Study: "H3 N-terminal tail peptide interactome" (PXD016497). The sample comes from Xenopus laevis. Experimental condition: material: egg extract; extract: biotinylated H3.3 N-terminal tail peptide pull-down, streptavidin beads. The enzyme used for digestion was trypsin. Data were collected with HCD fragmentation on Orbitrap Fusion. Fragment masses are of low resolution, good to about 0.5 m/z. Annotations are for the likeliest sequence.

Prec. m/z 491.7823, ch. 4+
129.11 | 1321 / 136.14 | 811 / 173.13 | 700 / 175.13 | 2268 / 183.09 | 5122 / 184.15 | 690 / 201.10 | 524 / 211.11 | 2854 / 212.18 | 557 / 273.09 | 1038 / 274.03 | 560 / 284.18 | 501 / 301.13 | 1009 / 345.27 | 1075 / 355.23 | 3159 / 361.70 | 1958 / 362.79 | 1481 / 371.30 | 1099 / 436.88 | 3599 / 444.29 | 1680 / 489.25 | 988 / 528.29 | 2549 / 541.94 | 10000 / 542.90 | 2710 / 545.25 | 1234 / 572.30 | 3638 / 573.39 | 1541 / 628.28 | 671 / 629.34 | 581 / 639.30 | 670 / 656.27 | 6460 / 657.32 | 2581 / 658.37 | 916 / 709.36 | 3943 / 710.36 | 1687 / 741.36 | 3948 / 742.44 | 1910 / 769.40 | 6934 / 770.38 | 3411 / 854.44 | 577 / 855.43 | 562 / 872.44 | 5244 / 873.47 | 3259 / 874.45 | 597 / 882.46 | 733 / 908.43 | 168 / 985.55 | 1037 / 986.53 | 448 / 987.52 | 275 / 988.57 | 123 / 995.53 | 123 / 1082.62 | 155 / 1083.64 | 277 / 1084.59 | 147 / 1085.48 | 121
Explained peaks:
- 175.13: y1 +R
- 345.27: y3 +AV
- 173.13: y3(2+)
- 444.29: y4 +V
- 572.30: y5 +Q
- 709.36: y6 +H
- 355.23: y6(2+)
- 872.44: y7 +Y
- 985.55: y8 +I
- 1082.62: y9 +P
- 541.94: y9(2+)
- 361.70: y9(3+)
- 528.29: b4
- 656.27: b5 +Q
- 769.40: b6 +L
- 882.46: b7 +L
- 639.30: b5-17
- 371.30: a3
- 741.36: a6
- 436.88: y7(2+) or y11(3+)
- 136.14: imm(Y)
- 573.39: y5 13C
- 657.32: b5 13C
- 710.36: y6 13C
- 770.38: b6 13C
- 873.47: y7 13C
- 986.53: y8 13C
Interpretation: LREEQLLPIYHQVAVR
Reliability: 0.99
Elemental formula: C89H146N26O24; Precursor error: -0.1 ppm; Explained intensity: 73%; Backbone bonds with an ion: 11 of 15; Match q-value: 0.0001; Neutral mass: 1963.100 Da